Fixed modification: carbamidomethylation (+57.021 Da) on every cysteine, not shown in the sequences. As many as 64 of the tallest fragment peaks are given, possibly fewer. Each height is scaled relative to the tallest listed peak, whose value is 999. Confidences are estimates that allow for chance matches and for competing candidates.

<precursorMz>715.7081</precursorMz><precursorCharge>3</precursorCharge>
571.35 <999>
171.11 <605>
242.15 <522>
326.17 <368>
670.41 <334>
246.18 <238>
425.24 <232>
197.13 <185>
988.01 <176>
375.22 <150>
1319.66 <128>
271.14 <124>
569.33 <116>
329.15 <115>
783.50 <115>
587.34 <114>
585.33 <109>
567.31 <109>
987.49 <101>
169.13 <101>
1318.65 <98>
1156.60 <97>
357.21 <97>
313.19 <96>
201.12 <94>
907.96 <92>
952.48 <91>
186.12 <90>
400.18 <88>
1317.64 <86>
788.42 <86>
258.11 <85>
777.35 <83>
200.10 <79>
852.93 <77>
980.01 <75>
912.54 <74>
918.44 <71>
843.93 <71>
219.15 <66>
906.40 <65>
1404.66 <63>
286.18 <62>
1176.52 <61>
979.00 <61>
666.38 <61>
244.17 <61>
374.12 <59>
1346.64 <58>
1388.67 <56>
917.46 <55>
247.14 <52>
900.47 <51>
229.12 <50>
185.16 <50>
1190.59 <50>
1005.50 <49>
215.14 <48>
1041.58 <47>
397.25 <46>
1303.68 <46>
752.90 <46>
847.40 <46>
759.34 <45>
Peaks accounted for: none
Rank 1: no confident match

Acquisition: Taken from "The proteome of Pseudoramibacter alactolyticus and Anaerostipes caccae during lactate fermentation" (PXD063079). The study covers Anaerostipes caccae and Pseudoramibacter alactolyticus. Conditions of this sample: material: cells; time: mid-exponential phase. Digest: trypsin. Instrument used: Q Exactive. Fragmentation used: HCD.